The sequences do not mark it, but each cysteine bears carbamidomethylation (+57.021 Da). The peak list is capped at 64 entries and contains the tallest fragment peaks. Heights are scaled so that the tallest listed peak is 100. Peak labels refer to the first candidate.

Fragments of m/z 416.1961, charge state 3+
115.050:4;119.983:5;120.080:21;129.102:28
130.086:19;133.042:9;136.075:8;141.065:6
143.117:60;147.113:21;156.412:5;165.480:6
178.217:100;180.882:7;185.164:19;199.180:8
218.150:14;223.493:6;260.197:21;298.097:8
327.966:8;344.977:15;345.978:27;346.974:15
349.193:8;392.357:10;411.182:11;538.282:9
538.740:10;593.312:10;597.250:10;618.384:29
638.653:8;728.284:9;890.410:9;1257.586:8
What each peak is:
  147.11 y(1)
  218.15 y(2)
  349.19 y(3)
  593.31 y(5)
  890.41 y(7)
  538.74 y(9)^2
  129.10 y(1)-18
  130.09 y(1)-17
  143.12 a(2)
  411.18 CHL internal
  133.04 C(cam) immonium
Call: GLGECHLMMAK
Confidence: near certain, 99%
PTMs: only the fixed ones
Chemical formula: C51H87N15O15S3
Theoretical neutral mass: 1245.5668 Da
Cleavages seen: 6 of 10
Source protein: Superkiller complex protein 3 (SKIC3, Q6PGP7)
Residues: 671-681
Measured neutral mass: 1245.566 Da

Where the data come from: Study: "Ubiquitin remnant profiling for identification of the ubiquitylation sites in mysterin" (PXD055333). Sample organism: Homo sapiens. Conditions of this sample: strain: HEK293T; material: cells; genotype: mysterin RING finger mutant (H4014N) overexpression; extract: K-ε-GG ubiquitin remnant peptide enrichment. For digestion, trypsin was used. Precursors were fragmented using HCD; instrument: Orbitrap Fusion Lumos.